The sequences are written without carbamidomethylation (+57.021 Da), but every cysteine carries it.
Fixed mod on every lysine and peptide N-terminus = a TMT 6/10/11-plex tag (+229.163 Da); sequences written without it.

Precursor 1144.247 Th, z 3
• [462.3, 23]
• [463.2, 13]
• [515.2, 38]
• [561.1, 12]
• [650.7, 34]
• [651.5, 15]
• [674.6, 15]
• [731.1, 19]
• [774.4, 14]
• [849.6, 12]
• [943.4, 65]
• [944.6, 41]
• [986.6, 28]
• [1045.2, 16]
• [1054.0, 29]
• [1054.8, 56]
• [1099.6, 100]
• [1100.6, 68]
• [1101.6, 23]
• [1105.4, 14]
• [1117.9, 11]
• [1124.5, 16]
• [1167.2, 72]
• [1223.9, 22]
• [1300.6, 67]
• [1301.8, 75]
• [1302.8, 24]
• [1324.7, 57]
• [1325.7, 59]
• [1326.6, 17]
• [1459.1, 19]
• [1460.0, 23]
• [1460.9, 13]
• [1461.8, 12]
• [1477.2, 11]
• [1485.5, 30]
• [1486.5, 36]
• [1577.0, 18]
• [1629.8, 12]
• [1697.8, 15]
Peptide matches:
  EGVPGADMLPQPYLDASCPM[Oxidation]LPTALVSLSR	strong
Chemical formula: C147[13C]4H245N36[15N]O47S3
Theoretical neutral mass: 3429.7185 Da
Share of listed intensity explained: 59%
Backbone bonds with an ion: 13 of 29
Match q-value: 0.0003
Precursor neutral mass: 3429.719 Da
Annotated peaks:
462.3: y4
515.2: b3
561.1: y5
674.6: y6
731.1: y13^2+
774.4: y14^2+
849.6: b14^2+
943.4: y9
944.6: y9 isotope
986.6: b8
1045.2: y19-H2O^2+
1054.0: y19^2+
1099.6: b9
1100.6: b9 isotope
1117.9: y20^2+
1300.6: y12
1324.7: b11
1325.7: b11 isotope
1459.1: y27^2+
1485.5: b26^2+
1697.8: b14

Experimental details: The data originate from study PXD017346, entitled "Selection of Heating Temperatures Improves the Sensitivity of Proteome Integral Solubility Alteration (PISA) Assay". The sample under study is from Homo sapiens. Recorded for this sample: material: cell line lysate. Digestion: trypsin. Mass spectrometer Orbitrap Fusion, fragmentation CID. MS2 resolution: low (0.5 m/z tolerance).